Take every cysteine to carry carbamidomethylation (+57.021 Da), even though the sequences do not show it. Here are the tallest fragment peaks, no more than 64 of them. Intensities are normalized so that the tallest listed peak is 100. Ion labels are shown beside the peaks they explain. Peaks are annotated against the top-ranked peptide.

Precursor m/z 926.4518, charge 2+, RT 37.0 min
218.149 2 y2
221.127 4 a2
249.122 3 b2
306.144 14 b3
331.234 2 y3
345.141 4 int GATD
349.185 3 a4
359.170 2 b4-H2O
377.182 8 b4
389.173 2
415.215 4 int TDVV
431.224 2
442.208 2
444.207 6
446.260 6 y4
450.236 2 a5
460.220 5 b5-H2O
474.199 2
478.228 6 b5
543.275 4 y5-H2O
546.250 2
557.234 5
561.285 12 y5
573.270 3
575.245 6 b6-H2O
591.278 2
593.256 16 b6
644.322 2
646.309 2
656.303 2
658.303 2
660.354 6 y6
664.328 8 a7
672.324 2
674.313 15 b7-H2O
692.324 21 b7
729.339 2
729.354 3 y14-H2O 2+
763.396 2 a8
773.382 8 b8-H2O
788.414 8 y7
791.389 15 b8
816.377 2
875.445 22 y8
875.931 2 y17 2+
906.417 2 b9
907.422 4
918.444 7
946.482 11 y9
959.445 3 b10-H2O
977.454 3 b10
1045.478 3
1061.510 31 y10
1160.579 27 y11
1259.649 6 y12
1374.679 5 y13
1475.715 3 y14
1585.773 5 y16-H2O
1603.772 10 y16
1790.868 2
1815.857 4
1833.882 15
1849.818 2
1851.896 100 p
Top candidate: TFGATDVVDASQVDDIAK [0.99]
Modified residues: none | Precursor mass error: -0.4 ppm | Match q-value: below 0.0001 | Source protein: NAD/mycothiol-dependent formaldehyde dehydrogenase (CCNA_03124, A0A0H3CBH0) | Observed mass: 1850.889 Da

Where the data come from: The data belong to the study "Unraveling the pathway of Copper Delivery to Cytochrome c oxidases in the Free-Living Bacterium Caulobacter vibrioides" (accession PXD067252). The sample originates from Caulobacter vibrioides NA1000. Conditions of this sample: strain: NA1000; material: whole cells. Protein cleavage by trypsin. Source instrument: timsTOF Pro.